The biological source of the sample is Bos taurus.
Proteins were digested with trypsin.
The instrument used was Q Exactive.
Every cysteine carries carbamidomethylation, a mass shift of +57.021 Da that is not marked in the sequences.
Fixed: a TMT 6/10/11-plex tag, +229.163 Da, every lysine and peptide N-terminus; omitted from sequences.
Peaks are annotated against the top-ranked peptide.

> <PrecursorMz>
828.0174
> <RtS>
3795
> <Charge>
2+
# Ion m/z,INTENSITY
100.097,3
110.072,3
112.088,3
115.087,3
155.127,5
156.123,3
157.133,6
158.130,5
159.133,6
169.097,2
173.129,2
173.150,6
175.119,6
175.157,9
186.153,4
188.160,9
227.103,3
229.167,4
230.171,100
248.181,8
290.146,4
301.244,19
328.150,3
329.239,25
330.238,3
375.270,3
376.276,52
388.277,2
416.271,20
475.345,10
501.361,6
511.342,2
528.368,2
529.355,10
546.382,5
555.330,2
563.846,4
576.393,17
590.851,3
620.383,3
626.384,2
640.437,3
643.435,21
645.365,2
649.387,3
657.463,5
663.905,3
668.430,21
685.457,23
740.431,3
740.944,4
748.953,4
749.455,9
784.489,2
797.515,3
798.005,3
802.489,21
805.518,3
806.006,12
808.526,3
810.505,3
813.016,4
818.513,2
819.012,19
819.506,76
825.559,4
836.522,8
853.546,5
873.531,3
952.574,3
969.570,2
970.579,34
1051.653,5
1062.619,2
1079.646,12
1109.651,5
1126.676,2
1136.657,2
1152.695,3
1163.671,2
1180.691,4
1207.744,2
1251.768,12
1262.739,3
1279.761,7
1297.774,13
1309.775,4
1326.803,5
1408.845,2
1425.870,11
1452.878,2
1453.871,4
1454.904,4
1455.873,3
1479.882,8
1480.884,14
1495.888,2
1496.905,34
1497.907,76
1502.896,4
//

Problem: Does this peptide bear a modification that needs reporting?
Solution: The answer is no.

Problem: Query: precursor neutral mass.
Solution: Multiplying (m/z − 1.00728) by 2 gives a neutral mass of 1654.020 Da.

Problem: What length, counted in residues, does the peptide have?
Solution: It contains 11 residues.

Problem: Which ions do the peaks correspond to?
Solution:
y1	376.28
y2	475.35
y3	576.39
y5	802.49
y6	873.53
y7	970.58
y8	1126.68
y8^2+	563.85
y9^2+	620.38
y10	1326.80
y10^2+	663.91
b1	329.24
b2	416.27
b3	529.36
b4	685.46
b6	853.55
b8	1079.65
b9	1180.69
b9^2+	590.85
b10	1279.76
y7-18	952.57
y8-17	1109.65
y8-17^2+	555.33
y10-17	1309.78
b3-18	511.34
b4-17	668.43
b6-17	836.52
b8-17	1062.62
b9-17	1163.67
b10-17	1262.74
a1	301.24
a2	388.28
a3	501.36
a4	657.46
a8	1051.65
a9	1152.70
a10	1251.77
parent-18^2+	819.01
parent-17^2+	819.51
int. PA	169.10
int. PE	227.10
int. PET	328.15
Imm-R-17	112.09
cleaved tag	230.17

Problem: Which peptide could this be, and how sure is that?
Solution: VSIRPAPETVK
Match probability: 0.99